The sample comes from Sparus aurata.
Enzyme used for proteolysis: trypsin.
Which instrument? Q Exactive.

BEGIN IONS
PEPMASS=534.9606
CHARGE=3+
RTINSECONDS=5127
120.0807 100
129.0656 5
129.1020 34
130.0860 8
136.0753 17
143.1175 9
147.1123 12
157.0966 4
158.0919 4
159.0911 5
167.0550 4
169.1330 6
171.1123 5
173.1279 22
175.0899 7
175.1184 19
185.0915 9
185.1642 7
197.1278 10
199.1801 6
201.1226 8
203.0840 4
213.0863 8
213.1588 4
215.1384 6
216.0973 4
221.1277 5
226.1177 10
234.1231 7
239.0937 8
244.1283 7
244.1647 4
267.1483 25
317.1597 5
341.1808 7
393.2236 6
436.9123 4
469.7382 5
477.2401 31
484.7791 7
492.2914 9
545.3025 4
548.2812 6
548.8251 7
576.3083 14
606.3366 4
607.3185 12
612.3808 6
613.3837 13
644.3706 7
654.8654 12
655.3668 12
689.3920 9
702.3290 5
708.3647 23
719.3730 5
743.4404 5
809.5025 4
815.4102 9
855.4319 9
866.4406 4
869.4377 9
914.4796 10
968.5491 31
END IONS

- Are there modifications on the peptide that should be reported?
  None.

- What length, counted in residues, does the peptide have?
  The peptide has 13 residues.

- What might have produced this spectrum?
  {"FFPDKPQVVEQIR": "99%"}

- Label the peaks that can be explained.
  {"175.12": "y1", "545.30": "y4", "644.37": "y5", "743.44": "y6", "968.55": "y8", "484.78": "y8++", "548.83": "y9++", "606.34": "y10++", "654.87": "y11++", "436.91": "y11+++", "158.09": "y1-NH3", "267.15": "a2", "341.18": "PDK internal", "120.08": "immonium F", "655.37": "y11++ isotope"}
Probable second peptide in the scan: KTDIDEIVLVGGSTR, 3+, precursor 534.96. Ions: y5 477.24, y6 576.31, y7 689.39, b6 702.33, b7 815.41, b8 914.48